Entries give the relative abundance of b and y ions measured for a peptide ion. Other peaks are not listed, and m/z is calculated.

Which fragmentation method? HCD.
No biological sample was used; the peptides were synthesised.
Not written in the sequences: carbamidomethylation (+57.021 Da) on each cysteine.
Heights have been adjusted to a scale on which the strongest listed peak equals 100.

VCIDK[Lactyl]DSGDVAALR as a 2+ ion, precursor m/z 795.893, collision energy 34
mz=1218.596 int=100 assignment=y11
mz=903.453 int=76 assignment=y9
mz=788.426 int=63 assignment=y8
mz=1331.680 int=57 assignment=y12
mz=1103.569 int=43 assignment=y10
mz=529.346 int=38 assignment=y5
mz=175.119 int=38 assignment=y1
mz=701.394 int=22 assignment=y7
mz=359.240 int=14 assignment=y3
mz=430.277 int=12 assignment=y4
mz=288.203 int=8 assignment=y2
mz=644.373 int=6 assignment=y6
mz=552.288 int=3 assignment=y10++

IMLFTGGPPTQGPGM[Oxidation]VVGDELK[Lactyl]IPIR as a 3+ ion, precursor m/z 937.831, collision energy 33
mz=1112.631 int=100 assignment=y9
mz=385.256 int=82 assignment=y3
mz=1211.699 int=56 assignment=y10
mz=245.132 int=37 assignment=b2
mz=698.456 int=28 assignment=y5
mz=498.340 int=27 assignment=y4
mz=940.583 int=23 assignment=y7
mz=811.540 int=20 assignment=y6
mz=1310.768 int=19 assignment=y11
mz=175.119 int=18 assignment=y1
mz=1055.609 int=16 assignment=y8
mz=358.216 int=16 assignment=b3
mz=1143.587 int=10 assignment=b11
mz=1046.559 int=9 assignment=y19++
mz=1200.608 int=8 assignment=b12
mz=720.375 int=6 assignment=b7
mz=1668.899 int=5 assignment=y15
mz=505.284 int=4 assignment=b4
mz=817.428 int=4 assignment=b8
mz=288.203 int=4 assignment=y2
mz=1354.682 int=4 assignment=b14
mz=663.353 int=3 assignment=b6
mz=1501.718 int=3 assignment=b15
mz=806.442 int=2 assignment=y14++
mz=834.953 int=2 assignment=y15++
mz=1611.877 int=2 assignment=y14
mz=606.332 int=1 assignment=b5

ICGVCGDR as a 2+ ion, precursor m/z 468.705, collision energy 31
mz=663.288 int=100 assignment=y6
mz=823.319 int=48 assignment=y7
mz=507.198 int=28 assignment=y4
mz=412.163 int=23 assignment=y7++
mz=175.119 int=23 assignment=y1
mz=274.122 int=15 assignment=b2
mz=347.167 int=9 assignment=y3
mz=606.266 int=9 assignment=y5
mz=331.143 int=7 assignment=b3
mz=254.103 int=4 assignment=y4++
mz=430.212 int=2 assignment=b4
mz=303.637 int=1 assignment=y5++

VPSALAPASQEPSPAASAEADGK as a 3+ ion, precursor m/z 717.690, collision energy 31
mz=458.722 int=100 assignment=y10++
mz=1100.522 int=99 assignment=y12
mz=916.437 int=74 assignment=y10
mz=539.319 int=61 assignment=b6
mz=677.310 int=45 assignment=y7
mz=748.347 int=37 assignment=y8
mz=707.409 int=35 assignment=b8
mz=1003.469 int=27 assignment=y11
mz=147.113 int=27 assignment=y1
mz=1051.542 int=26 assignment=b11
mz=204.134 int=21 assignment=y2
mz=502.238 int=21 assignment=y11++
mz=550.765 int=19 assignment=y12++
mz=468.282 int=18 assignment=b5
mz=519.241 int=18 assignment=y5
mz=679.315 int=14 assignment=y14++
mz=590.278 int=13 assignment=y6
mz=806.876 int=11 assignment=y17++
mz=922.499 int=10 assignment=b10
mz=819.384 int=10 assignment=y9
mz=319.161 int=10 assignment=y3
mz=355.198 int=8 assignment=b4
mz=197.128 int=8 assignment=b2
mz=1229.564 int=7 assignment=y13
mz=339.159 int=5 assignment=y7++
mz=1357.623 int=4 assignment=y14
mz=794.441 int=3 assignment=b9
mz=1235.627 int=3 assignment=b13
mz=934.455 int=1 assignment=y20++
mz=636.372 int=1 assignment=b7
mz=615.286 int=1 assignment=y13++

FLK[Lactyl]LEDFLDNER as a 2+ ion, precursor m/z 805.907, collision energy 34
mz=1150.537 int=100 assignment=y9
mz=1037.453 int=82 assignment=y8
mz=461.276 int=51 assignment=b3
mz=175.119 int=50 assignment=y1
mz=793.384 int=47 assignment=y6
mz=418.204 int=40 assignment=y3
mz=1350.654 int=36 assignment=y10
mz=908.411 int=35 assignment=y7
mz=533.231 int=16 assignment=y4
mz=646.315 int=14 assignment=y5
mz=261.160 int=14 assignment=b2
mz=304.162 int=9 assignment=y2
mz=1307.652 int=6 assignment=b10
mz=1463.738 int=4 assignment=y11

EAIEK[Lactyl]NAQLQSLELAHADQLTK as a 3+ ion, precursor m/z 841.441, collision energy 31
mz=201.087 int=100 assignment=b2
mz=883.463 int=65 assignment=y8
mz=883.476 int=65 assignment=y16++
mz=314.171 int=50 assignment=b3
mz=812.426 int=39 assignment=y7
mz=248.160 int=30 assignment=y2
mz=443.214 int=29 assignment=b4
mz=1453.765 int=28 assignment=y13
mz=147.113 int=27 assignment=y1
mz=675.367 int=25 assignment=y6
mz=940.497 int=23 assignment=y17++
mz=1125.590 int=20 assignment=y10
mz=996.547 int=17 assignment=y9
mz=1105.077 int=16 assignment=y19++
mz=1325.706 int=14 assignment=y12
mz=727.386 int=14 assignment=y13++
mz=847.957 int=13 assignment=y15++
mz=489.303 int=12 assignment=y4
mz=1188.606 int=11 assignment=b21++
mz=563.299 int=10 assignment=y10++
mz=643.330 int=10 assignment=b5
mz=956.468 int=10 assignment=b8
mz=1161.619 int=9 assignment=y20++
mz=783.928 int=9 assignment=y14++
mz=1040.555 int=8 assignment=y18++
mz=1069.552 int=7 assignment=b9
mz=828.410 int=7 assignment=b7
mz=1238.674 int=6 assignment=y11
mz=361.245 int=3 assignment=y3
mz=1566.849 int=3 assignment=y14
mz=604.330 int=3 assignment=y5
mz=663.357 int=2 assignment=y12++
mz=406.717 int=2 assignment=y7++
mz=498.777 int=1 assignment=y9++
mz=442.235 int=1 assignment=y8++

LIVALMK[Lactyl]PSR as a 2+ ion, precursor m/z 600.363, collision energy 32
mz=227.175 int=100 assignment=b2
mz=973.550 int=91 assignment=y8
mz=874.482 int=80 assignment=y7
mz=690.360 int=68 assignment=y5
mz=803.444 int=44 assignment=y6
mz=359.204 int=40 assignment=y3
mz=559.320 int=31 assignment=y4
mz=326.244 int=23 assignment=b3
mz=175.119 int=19 assignment=y1
mz=402.226 int=14 assignment=y6++
mz=397.281 int=14 assignment=b4
mz=262.151 int=13 assignment=y2
mz=510.365 int=5 assignment=b5
mz=487.279 int=3 assignment=y8++
mz=345.684 int=3 assignment=y5++
mz=841.522 int=3 assignment=b7
mz=1086.634 int=2 assignment=y9
mz=421.264 int=1 assignment=b7++
mz=938.574 int=1 assignment=b8
mz=513.307 int=1 assignment=b9++
mz=1025.606 int=1 assignment=b9

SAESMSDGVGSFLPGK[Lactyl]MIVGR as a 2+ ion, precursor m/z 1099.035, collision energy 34
mz=929.524 int=100 assignment=y8
mz=1333.730 int=78 assignment=y12
mz=175.119 int=33 assignment=y1
mz=1042.608 int=23 assignment=y9
mz=1489.820 int=21 assignment=y14
mz=1189.676 int=20 assignment=y10
mz=1276.708 int=17 assignment=y11
mz=1691.879 int=16 assignment=y16
mz=232.140 int=14 assignment=y2
mz=331.209 int=13 assignment=y3
mz=575.333 int=10 assignment=y5
mz=159.076 int=9 assignment=b2
mz=288.119 int=9 assignment=b3
mz=1432.798 int=8 assignment=y13
mz=1604.846 int=7 assignment=y15
mz=444.293 int=6 assignment=y4
mz=832.471 int=5 assignment=y7
mz=375.151 int=5 assignment=b4

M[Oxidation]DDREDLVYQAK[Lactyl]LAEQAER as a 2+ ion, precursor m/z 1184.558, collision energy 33
mz=1087.574 int=100 assignment=y9
mz=1016.537 int=73 assignment=y8
mz=703.337 int=69 assignment=y6
mz=816.421 int=55 assignment=y7
mz=632.300 int=35 assignment=y5
mz=503.257 int=35 assignment=y4
mz=175.119 int=30 assignment=y1
mz=375.199 int=20 assignment=y3
mz=304.162 int=8 assignment=y2